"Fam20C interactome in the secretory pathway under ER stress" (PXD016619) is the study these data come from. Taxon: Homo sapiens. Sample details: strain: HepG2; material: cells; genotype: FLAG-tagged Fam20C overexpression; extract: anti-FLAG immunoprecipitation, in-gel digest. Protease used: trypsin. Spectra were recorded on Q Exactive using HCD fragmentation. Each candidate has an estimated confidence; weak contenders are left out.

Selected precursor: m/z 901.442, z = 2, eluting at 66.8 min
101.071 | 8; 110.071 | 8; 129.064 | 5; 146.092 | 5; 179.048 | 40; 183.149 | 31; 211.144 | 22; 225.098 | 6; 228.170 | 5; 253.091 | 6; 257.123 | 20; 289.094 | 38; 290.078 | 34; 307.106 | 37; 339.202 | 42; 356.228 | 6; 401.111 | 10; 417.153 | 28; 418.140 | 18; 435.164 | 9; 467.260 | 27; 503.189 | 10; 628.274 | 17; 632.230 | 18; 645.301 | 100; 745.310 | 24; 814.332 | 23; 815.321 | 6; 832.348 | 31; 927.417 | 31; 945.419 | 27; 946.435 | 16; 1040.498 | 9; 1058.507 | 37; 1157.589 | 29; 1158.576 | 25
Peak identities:
| m/z | ion |
|---|---|
| 179.048 | y1 +C(+57.02) |
| 307.106 | y2 +Q |
| 435.164 | y3 +Q |
| 645.301 | y5 +PL |
| 503.189 | b4 |
| 632.230 | b5 +E |
| 745.310 | b6 +L |
| 832.348 | b7 +S |
| 945.419 | b8 +I |
| 1058.507 | b9 +L |
| 1157.589 | b10 +V |
| 289.094 | y2-H2O |
| 290.078 | y2-NH3 |
| 417.153 | y3-H2O |
| 418.140 | y3-NH3 |
| 628.274 | y5-NH3 |
| 814.332 | b7-H2O |
| 927.417 | b8-H2O |
| 1040.498 | b9-H2O |
| 183.149 | int PL-CO |
| 211.144 | int PL |
| 225.098 | int SH |
| 253.091 | int HD |
| 257.123 | int QQ |
| 339.202 | int PLQ |
| 467.260 | int PLQQ |
| 101.071 | immonium Q |
| 110.071 | immonium H |
What it could be:
1. YSHDELSILVPLQQC(+57.02)	99%
Backbone bonds with an ion: 10 of 14; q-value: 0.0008; Precursor neutral mass: 1800.869 Da; Order not shown by the fragments: Y1-D4, P11-L12